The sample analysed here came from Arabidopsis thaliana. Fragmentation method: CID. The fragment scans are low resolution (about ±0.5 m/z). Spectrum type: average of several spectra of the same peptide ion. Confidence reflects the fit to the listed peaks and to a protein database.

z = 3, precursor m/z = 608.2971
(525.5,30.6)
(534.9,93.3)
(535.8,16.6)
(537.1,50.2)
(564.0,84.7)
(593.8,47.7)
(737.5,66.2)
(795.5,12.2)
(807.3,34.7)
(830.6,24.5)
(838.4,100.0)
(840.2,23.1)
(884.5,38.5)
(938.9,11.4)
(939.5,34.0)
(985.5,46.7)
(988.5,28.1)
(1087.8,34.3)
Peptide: [+28.0313]-VAPTQVLM[+15.9949]TPSS[+79.9663]PQSR
Assignment confidence: 0.55
Close rivals: [+28.0313]-VAPTQVLM[+15.9949]TPSSPQS[+79.9663]R (confidence 0.20); [+28.0313]-VAPTQVLM[+15.9949]TPS[+79.9663]SPQSR (confidence 0.10)
Source protein: AT-hook motif nuclear-localized protein 10 (AHL10, O22812); Position in protein: 303-318; Organism: Arabidopsis thaliana
Peak assignments (best match): 525.5 = b5 | 737.5 = b7 | 838.4 = y7 | 884.5 = b8 | 939.5 = y8 | 985.5 = b9 | 988.5 = y9-98